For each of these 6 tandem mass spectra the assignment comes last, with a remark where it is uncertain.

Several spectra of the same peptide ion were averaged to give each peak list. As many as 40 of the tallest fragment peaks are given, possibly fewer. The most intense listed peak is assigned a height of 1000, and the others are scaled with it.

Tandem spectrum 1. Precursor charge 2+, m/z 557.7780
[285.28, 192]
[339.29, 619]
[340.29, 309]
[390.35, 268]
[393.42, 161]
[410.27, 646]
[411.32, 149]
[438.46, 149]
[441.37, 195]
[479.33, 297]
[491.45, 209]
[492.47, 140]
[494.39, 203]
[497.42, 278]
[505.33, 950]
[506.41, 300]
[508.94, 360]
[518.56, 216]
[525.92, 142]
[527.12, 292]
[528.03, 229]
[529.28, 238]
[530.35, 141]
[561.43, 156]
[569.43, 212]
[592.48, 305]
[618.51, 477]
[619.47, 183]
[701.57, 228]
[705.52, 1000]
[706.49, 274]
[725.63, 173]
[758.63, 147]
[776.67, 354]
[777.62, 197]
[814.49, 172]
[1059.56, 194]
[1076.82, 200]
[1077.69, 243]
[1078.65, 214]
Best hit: Q[-17.0265]QVASLDSQR, almost certain, 99%
Ion assignments:
[285.28, 192] = y2-H2O
[339.29, 619] = b3
[340.29, 309] = ?
[390.35, 268] = y3
[393.42, 161] = b4-NH3
[410.27, 646] = b4
[411.32, 149] = b4 M+1
[438.46, 149] = y8^2
[441.37, 195] = ?
[479.33, 297] = b5-H2O
[491.45, 209] = ?
[492.47, 140] = ?
[494.39, 203] = ?
[497.42, 278] = b5
[505.33, 950] = y4
[506.41, 300] = y4 M+1
[508.94, 360] = ?
[518.56, 216] = ?
[525.92, 142] = ?
[527.12, 292] = ?
[528.03, 229] = ?
[529.28, 238] = ?
[530.35, 141] = ?
[561.43, 156] = ?
[569.43, 212] = ?
[592.48, 305] = b6-H2O
[618.51, 477] = y5
[619.47, 183] = y5 M+1
[701.57, 228] = ?
[705.52, 1000] = y6
[706.49, 274] = y6 M+1
[725.63, 173] = ?
[758.63, 147] = ?
[776.67, 354] = y7
[777.62, 197] = y7 M+1
[814.49, 172] = ?
[1059.56, 194] = ?
[1076.82, 200] = ?
[1077.69, 243] = ?
[1078.65, 214] = ?

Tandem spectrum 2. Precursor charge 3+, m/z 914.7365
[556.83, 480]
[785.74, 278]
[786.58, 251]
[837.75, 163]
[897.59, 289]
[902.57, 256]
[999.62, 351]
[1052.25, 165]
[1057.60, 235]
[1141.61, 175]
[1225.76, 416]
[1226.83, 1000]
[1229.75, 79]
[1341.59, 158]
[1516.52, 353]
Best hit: [+28.0313]-K[+28.0313]MTEAGPIDLIDDDN[+0.9840]S[+79.9663]DEEGGIDK[+28.0313], highly likely, 90%
Ion assignments:
[556.83, 480] = b10^2
[785.74, 278] = b14^2
[786.58, 251] = ?
[837.75, 163] = ?
[897.59, 289] = ?
[902.57, 256] = ?
[999.62, 351] = b9
[1052.25, 165] = ?
[1057.60, 235] = y9
[1141.61, 175] = ?
[1225.76, 416] = b11
[1226.83, 1000] = b22^2
[1229.75, 79] = ?
[1341.59, 158] = ?
[1516.52, 353] = ?

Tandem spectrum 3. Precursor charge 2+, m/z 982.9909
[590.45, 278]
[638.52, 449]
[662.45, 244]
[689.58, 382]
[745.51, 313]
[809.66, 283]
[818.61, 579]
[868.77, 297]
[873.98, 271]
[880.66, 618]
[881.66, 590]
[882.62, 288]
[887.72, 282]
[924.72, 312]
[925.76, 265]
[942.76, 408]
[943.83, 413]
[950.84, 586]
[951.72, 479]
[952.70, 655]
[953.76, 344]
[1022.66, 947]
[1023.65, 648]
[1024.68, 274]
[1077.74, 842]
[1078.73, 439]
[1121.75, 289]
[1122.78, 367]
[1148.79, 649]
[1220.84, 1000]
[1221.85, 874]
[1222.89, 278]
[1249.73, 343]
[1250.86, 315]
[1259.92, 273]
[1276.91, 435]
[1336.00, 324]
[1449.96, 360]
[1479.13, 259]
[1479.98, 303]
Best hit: LTGITGGDQ[+0.9840]VAAAM[+15.9949]GIYGPR, highly likely, 90%
Ion assignments:
[590.45, 278] = ?
[638.52, 449] = ?
[662.45, 244] = y6
[689.58, 382] = ?
[745.51, 313] = ?
[809.66, 283] = y7
[818.61, 579] = ?
[868.77, 297] = ?
[873.98, 271] = ?
[880.66, 618] = y8
[881.66, 590] = ?
[882.62, 288] = ?
[887.72, 282] = ?
[924.72, 312] = ?
[925.76, 265] = ?
[942.76, 408] = ?
[943.83, 413] = ?
[950.84, 586] = ?
[951.72, 479] = y9
[952.70, 655] = ?
[953.76, 344] = ?
[1022.66, 947] = y10
[1023.65, 648] = y10 M+1
[1024.68, 274] = ?
[1077.74, 842] = ?
[1078.73, 439] = ?
[1121.75, 289] = y11
[1122.78, 367] = ?
[1148.79, 649] = ?
[1220.84, 1000] = ?
[1221.85, 874] = ?
[1222.89, 278] = ?
[1249.73, 343] = ?
[1250.86, 315] = y12
[1259.92, 273] = ?
[1276.91, 435] = ?
[1336.00, 324] = ?
[1449.96, 360] = ?
[1479.13, 259] = ?
[1479.98, 303] = y15

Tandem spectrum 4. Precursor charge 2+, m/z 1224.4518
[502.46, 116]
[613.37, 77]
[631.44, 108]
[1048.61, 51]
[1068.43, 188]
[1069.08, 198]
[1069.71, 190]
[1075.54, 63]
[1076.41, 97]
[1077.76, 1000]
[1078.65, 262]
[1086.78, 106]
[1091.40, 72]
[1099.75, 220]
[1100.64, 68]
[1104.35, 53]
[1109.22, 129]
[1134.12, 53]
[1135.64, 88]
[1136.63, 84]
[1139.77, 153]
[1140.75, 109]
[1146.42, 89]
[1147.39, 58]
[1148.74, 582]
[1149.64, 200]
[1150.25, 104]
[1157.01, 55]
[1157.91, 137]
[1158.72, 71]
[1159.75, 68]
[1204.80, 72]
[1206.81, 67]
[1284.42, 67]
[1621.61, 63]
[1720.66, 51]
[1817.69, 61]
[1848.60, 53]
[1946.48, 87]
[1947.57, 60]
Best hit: [+28.0313]-LNLDRS[+79.9663]S[+79.9663]GDES[+79.9663]MEDEPETK[+28.0313], highly likely, 90%
Ion assignments:
[502.46, 116] = y4
[613.37, 77] = y5-H2O
[631.44, 108] = y5
[1048.61, 51] = b9-H3PO4
[1068.43, 188] = ?
[1069.08, 198] = ?
[1069.71, 190] = ?
[1075.54, 63] = y9-H3PO4
[1076.41, 97] = ?
[1077.76, 1000] = b17-H2O^2
[1078.65, 262] = ?
[1086.78, 106] = b17^2
[1091.40, 72] = ?
[1099.75, 220] = ?
[1100.64, 68] = ?
[1104.35, 53] = ?
[1109.22, 129] = ?
[1134.12, 53] = ?
[1135.64, 88] = ?
[1136.63, 84] = ?
[1139.77, 153] = ?
[1140.75, 109] = ?
[1146.42, 89] = b9
[1147.39, 58] = b9 M+1
[1148.74, 582] = ?
[1149.64, 200] = ?
[1150.25, 104] = ?
[1157.01, 55] = ?
[1157.91, 137] = ?
[1158.72, 71] = ?
[1159.75, 68] = ?
[1204.80, 72] = ?
[1206.81, 67] = ?
[1284.42, 67] = y10-H2O
[1621.61, 63] = ?
[1720.66, 51] = ?
[1817.69, 61] = b14
[1848.60, 53] = b15-H3PO4
[1946.48, 87] = b15
[1947.57, 60] = ?

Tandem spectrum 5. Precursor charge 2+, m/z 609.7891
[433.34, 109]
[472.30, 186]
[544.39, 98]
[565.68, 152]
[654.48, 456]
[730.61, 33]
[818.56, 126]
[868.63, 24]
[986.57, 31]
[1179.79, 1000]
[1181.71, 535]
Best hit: [+42.0106]-AASEASINGSNR, highly likely, 90%
Ion assignments:
[433.34, 109] = y4
[472.30, 186] = b5
[544.39, 98] = y11-H2O^2
[565.68, 152] = ?
[654.48, 456] = b7-H2O
[730.61, 33] = y7-NH3
[818.56, 126] = y8
[868.63, 24] = ?
[986.57, 31] = ?
[1179.79, 1000] = ?
[1181.71, 535] = ?

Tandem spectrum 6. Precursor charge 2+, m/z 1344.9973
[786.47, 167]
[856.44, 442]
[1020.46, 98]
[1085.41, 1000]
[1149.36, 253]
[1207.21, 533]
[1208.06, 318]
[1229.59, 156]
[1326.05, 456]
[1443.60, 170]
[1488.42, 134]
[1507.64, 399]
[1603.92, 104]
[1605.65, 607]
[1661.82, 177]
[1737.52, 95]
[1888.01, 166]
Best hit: VEEK[+42.0106]EESDEEDY[+79.9663]GGDFGLFDEE, less likely, 35%; VEEK[+42.0106]EES[+79.9663]DEEDYGGDFGLFDEE, less likely, 30%; [+42.0106]-VEEKEES[+79.9663]DEEDYGGDFGLFDEE, less likely, 20%
These differ only in where the modification sits.
Ion assignments under the best match:
[786.47, 167] = b6
[856.44, 442] = y7
[1020.46, 98] = ?
[1085.41, 1000] = y10
[1149.36, 253] = ?
[1207.21, 533] = b20^2
[1208.06, 318] = ?
[1229.59, 156] = b10-NH3
[1326.05, 456] = ?
[1443.60, 170] = y12
[1488.42, 134] = ?
[1507.64, 399] = ?
[1603.92, 104] = ?
[1605.65, 607] = ?
[1661.82, 177] = b13
[1737.52, 95] = ?
[1888.01, 166] = ?

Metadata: The sample was sourced from Arabidopsis thaliana. Fragment ions were generated by CID. Low-resolution MS/MS; allow 0.5 m/z on fragment masses.